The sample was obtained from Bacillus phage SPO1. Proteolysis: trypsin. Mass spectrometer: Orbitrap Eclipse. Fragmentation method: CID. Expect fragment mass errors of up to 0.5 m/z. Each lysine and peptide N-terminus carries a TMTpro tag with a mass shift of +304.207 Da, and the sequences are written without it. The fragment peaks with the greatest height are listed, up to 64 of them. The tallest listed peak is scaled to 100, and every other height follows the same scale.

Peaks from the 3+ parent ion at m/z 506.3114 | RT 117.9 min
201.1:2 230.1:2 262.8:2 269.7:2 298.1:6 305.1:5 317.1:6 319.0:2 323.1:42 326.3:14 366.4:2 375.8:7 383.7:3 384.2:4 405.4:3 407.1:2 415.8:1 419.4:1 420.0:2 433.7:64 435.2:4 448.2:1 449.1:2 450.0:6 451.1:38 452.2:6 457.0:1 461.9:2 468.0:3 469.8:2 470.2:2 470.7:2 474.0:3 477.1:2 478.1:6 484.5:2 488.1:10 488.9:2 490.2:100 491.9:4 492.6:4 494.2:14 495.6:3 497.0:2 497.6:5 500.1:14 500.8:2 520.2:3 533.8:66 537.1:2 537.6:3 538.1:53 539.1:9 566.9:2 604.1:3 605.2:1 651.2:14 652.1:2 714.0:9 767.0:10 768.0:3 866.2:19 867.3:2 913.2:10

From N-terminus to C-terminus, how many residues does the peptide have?
Residue count: 8.

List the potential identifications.
AEVYVLSK
Assignment confidence: almost certain

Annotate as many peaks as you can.
326.3 is y3++; 384.2 is b4++; 433.7 is b5++; 451.1 is y1; 452.2 is y1 M+1; 488.1 is b2-NH3; 488.9 is b2-NH3 M+1; 490.2 is b6++; 500.1 is prec-H2O+++; 533.8 is b7++; 538.1 is y2; 539.1 is y2 M+1; 604.1 is b3; 605.2 is b3 M+1; 651.2 is y3; 652.1 is y3 M+1; 767.0 is b4; 768.0 is b4 M+1; 866.2 is b5; 867.3 is b5 M+1; 913.2 is y5

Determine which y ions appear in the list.
y1, y2, y3 and y5.

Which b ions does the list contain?
b3, b4, b5, b6 and b7.